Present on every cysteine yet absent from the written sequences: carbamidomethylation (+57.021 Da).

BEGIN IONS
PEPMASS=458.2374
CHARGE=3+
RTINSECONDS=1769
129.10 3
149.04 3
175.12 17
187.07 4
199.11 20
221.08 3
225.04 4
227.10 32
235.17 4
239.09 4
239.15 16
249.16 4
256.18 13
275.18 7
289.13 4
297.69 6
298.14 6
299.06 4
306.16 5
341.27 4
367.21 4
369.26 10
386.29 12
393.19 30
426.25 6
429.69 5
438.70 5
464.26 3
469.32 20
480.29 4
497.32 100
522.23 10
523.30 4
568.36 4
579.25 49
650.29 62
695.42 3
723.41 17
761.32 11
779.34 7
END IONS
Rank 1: VRLQPEAGESMR
Estimated confidence: near certain, 99%
Modifications: none; Molecular formula: C56H97N19O19S; Mass error: -1.8 ppm; Intensity explained: 87%; Cleavages seen: 10 of 11; Protein match: Cyclin-dependent kinase 14 (CDK14, O94921)
Labelled peaks:
y1: 175.12
y2: 306.16
y3: 393.19
y4: 522.23
y5: 579.25
y6: 650.29
y7: 779.34
y8^2: 438.70
b2: 256.18
b3: 369.26
b4: 497.32
b4^2: 249.16
b5^2: 297.69
b6: 723.41
y2-NH3: 289.13
y7-H2O: 761.32
y8-H2O^2: 429.69
b2-NH3: 239.15
b4-NH3: 480.29
a3: 341.27
a4: 469.32
a6: 695.42
internal GE: 187.07
internal PE-CO: 199.11
internal PE: 227.10
internal PEA: 298.14

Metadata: Taxon: Homo sapiens. Acquired with HCD fragmentation.